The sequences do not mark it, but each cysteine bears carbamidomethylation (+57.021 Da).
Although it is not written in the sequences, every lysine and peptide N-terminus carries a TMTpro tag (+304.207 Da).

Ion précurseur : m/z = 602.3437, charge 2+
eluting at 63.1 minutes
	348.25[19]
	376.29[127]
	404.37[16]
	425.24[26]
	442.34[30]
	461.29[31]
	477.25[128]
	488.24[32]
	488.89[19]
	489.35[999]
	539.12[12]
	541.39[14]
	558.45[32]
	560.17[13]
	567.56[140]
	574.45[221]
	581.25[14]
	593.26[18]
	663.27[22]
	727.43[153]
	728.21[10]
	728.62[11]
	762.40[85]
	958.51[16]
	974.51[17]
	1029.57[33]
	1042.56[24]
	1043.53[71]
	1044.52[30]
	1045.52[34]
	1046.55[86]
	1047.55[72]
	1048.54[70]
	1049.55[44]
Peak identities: 442.34 -> y4, 727.43 -> y6 +WV, 477.25 -> b2 +GD, 663.27 -> b3 +W, 762.40 -> b4 +V, 958.51 -> b6 +PV, 1029.57 -> b7 +A, 425.24 -> y4-NH3
Likeliest peptide: GDWVPVAR (0.90)
Molecular formula: C49[13C]7H87N13[15N]2O14
Calculated monoisotopic mass: 1202.6732 Da
Precursor error: -0.3 ppm
Matched intensity: 18%
Cleavages seen: 5 of 7
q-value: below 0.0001
Measured neutral mass: 1202.673 Da
Residues whose order the peaks leave open: G1-D2, P5-V6

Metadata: Species sampled: Streptomyces formicae. Sample details: material: whole-cell biomass; medium: SFM agar; time: 5 days growth. Cleavage enzyme: trypsin. Acquired on Orbitrap Eclipse with CID. Expect fragment mass errors of up to 0.5 m/z.